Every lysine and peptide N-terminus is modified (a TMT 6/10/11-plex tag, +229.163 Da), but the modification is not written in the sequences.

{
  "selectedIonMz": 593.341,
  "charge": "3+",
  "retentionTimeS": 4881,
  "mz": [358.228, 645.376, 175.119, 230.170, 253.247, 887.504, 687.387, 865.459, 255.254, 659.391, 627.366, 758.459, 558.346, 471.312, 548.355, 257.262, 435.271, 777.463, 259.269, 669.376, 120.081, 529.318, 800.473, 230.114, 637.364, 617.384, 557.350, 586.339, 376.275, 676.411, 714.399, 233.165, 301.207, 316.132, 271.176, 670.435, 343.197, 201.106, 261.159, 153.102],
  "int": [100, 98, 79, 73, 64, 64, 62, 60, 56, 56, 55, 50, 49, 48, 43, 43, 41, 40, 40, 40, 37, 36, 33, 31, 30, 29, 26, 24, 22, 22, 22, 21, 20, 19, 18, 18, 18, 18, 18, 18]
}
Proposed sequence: ALDGTLIPMSLVYR
Confidence in the match: 99%
Molecular formula: C78[13C]4H137N18[15N]O22S
Monoisotopic mass: 1777.0011 Da
Explained intensity: 32%
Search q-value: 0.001
Protein match: Prolyl endopeptidase (KIW84_066336, A0A9D5ABH3)
Location: 503-516
Neutral mass: 1777.001 Da
Residues the ladder does not order: L2-D3, P8-M9, S10-Y13
Annotated peaks:
175.12 → y1
230.17 → cleaved tag
301.21 → b1
316.13 → int. PMS
529.32 → b3
586.34 → b4
637.36 → y5
659.39 → a5
669.38 → b5-H2O
687.39 → b5
800.47 → b6
865.46 → y7
Probably co-isolated: QISSLELTQIFLR, charge 3, m/z 593.02; its peaks: y3 435.27, b2 471.31, y4 548.36, b3 558.35, b4 645.38, y5 676.41, b5 758.46, y6 777.46, b6 887.50

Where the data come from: Species: Lathyrus oleraceus subsp. oleraceus. Sample conditions: material: seed protein isolate. The protease used was trypsin. The measurements were made on Q Exactive.